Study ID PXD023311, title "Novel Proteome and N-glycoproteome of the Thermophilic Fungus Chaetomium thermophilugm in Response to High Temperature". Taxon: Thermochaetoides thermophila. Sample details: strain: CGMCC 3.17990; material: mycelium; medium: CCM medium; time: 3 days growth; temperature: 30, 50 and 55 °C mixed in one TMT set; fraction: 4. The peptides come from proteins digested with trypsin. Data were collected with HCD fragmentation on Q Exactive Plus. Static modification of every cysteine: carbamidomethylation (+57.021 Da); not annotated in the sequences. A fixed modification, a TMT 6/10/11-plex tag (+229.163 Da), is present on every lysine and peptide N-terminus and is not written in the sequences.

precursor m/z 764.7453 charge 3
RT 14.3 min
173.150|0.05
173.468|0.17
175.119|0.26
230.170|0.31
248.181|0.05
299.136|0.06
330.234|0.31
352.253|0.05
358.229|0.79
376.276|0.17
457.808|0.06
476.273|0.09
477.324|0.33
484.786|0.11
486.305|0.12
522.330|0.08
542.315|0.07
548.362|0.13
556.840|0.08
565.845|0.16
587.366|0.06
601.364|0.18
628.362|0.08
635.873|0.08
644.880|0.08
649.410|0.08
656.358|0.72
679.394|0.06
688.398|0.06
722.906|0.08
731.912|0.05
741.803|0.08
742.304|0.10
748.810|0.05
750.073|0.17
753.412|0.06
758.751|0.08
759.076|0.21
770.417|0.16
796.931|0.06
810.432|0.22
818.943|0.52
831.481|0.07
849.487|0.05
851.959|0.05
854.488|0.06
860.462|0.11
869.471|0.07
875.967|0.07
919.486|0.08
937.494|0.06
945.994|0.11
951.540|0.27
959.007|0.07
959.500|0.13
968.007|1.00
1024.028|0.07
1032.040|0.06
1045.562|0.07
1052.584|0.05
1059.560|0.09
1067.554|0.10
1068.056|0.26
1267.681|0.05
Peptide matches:
1) QPSNPPSAGGTTPGATRPTIR (confidence 90%)
Modifications: only the fixed ones | Chemical formula: C94[13C]4H163N30[15N]O32 | Theoretical neutral mass: 2291.2185 Da | Mass error: -1.9 ppm | Backbone bonds with an ion: 9 of 20 | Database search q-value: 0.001 | Protein: Spt20-like SEP domain-containing protein (CTHT_0007190, G0RYM2) | Location: 55-75 | Organism: Chaetomium thermophilum | Measured neutral mass: 2291.214 Da | Residues whose order the peaks leave open: P6-S7, A8-T12, P13-R17, P18-I20
Peaks accounted for:
175.119 → y1
230.170 → intact tag
299.136 → PSN internal
330.234 → a1
358.229 → b1
476.273 → y9-NH3(2+)
484.786 → y9(2+)
486.305 → y4
542.315 → b3
628.362 → a4
656.358 → b4
753.412 → b5
758.751 → parent-H2O(3+)
759.076 → parent-NH3(3+)
770.417 → y16(2+)
810.432 → y17-NH3(2+)
818.943 → y17(2+)
854.488 → y8-NH3
875.967 → y18(2+)
919.486 → y19(2+)
937.494 → b7
951.540 → y9-NH3
959.007 → y20-H2O(2+)
959.500 → y20-NH3(2+)
968.007 → y20(2+)
1052.584 → y10-NH3
1059.560 → b20(2+)
1267.681 → y13-NH3